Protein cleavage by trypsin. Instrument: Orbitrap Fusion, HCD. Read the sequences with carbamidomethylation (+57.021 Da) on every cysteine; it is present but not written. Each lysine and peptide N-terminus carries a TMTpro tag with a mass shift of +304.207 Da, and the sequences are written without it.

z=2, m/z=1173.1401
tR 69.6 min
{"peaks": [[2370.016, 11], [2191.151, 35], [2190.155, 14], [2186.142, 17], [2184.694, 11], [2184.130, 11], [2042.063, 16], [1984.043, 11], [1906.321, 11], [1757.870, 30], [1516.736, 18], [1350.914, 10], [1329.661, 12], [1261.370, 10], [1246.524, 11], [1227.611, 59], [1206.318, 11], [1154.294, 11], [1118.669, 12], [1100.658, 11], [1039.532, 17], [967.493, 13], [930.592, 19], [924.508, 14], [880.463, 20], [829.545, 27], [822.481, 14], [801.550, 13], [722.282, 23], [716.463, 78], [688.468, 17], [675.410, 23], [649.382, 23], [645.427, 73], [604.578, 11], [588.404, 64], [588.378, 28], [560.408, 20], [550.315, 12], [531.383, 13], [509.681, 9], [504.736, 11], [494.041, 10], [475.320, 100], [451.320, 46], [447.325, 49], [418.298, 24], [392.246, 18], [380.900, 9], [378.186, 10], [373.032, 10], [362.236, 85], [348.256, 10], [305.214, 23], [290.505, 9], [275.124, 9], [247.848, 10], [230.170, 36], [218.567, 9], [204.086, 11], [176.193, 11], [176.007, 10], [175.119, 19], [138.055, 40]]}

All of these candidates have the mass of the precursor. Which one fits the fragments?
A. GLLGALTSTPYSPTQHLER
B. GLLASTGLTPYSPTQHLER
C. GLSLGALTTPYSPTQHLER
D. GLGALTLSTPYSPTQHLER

A, that is, GLLGALTSTPYSPTQHLER. Tally of matched b and y ions: 15 for A, 10 for B, 8 for C and 10 for D.

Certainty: very strong, 99%
What each peak is: y1 = 175.119 | cleaved tag = 305.214 | b1 = 362.236 | a2 = 447.325 | b2 = 475.320 | a3 = 560.408 | b3 = 588.404 | b4 = 645.427 | a5 = 688.468 | b5 = 716.463 | a6 = 801.550 | b6 = 829.545 | y7 = 880.463 | b7 = 930.592 | y8 = 967.493 | b9-18 = 1100.658 | b9 = 1118.669 | y10 = 1227.611 | y13 = 1516.736 | y16 = 1757.870 | y18 = 1984.043